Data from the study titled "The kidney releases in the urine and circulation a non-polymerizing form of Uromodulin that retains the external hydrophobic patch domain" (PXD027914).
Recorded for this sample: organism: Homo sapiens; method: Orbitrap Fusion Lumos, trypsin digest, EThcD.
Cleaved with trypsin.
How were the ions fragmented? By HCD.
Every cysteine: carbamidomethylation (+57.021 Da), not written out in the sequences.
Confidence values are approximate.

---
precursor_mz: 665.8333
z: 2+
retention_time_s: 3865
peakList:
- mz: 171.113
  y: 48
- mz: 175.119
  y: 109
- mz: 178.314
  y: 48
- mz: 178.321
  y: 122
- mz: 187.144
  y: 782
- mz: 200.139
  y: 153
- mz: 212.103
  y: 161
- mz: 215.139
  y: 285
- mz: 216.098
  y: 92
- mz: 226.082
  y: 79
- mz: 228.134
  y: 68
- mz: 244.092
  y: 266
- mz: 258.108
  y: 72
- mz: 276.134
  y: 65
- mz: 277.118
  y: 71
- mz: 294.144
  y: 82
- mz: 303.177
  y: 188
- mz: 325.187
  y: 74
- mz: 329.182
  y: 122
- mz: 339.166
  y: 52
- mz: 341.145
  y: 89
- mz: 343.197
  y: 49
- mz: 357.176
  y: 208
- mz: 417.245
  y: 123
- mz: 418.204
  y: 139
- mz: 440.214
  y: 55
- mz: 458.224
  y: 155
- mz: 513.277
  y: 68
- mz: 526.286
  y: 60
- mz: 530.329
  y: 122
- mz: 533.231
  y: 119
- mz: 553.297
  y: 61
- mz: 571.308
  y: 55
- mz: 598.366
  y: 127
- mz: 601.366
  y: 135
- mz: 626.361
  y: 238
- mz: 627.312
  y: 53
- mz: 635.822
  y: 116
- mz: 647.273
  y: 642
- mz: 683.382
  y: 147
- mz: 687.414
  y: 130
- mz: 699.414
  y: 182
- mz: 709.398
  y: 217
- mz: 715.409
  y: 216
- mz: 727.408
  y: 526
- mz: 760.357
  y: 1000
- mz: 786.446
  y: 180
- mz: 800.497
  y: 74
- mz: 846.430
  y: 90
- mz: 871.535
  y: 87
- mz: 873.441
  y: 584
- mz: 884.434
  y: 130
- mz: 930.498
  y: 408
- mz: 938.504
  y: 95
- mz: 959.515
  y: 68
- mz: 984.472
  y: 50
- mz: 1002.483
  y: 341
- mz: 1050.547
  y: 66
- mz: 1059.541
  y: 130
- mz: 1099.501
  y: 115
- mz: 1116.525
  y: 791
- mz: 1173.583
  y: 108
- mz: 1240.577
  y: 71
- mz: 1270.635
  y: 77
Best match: TLNELLNDDAGR
Probability: 0.99
Modifications: none
Chemical formula: C54H91N17O22
Theoretical neutral mass: 1329.6525 Da
Precursor mass error: -0.3 ppm
Cleavages seen: 9 of 11
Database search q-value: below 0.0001
Observed mass: 1329.652 Da
Ions assigned: y1 (175.119); y3 (303.177); y4 (418.204); y5 (533.231); y6 (647.273); y7 (760.357); y8 (873.441); y9 (1002.483); y10 (1116.525); b2 (215.139); b3 (329.182); b4 (458.224); b5 (571.308); y9-H2O (984.472); y10-NH3 (1099.501); b4-H2O (440.214); b5-H2O (553.297); a2 (187.144); LN-CO internal (200.139); NE-CO internal (216.098); NE-H2O internal (226.082); LN internal (228.134); NE internal (244.092); LNE-H2O internal (339.166); LNE internal (357.176)
Probably mixed in: LRDAGITPNEGSANAILER/3 at m/z 666.35, with y3 (417.245); b5 (513.277); y4 (530.329); y5 (601.366); b6 (626.361); y6 (715.409); b7 (727.408); y7 (786.446); y9 (930.498); b9 (938.504); y10 (1059.541); y11 (1173.583); y12 (1270.635)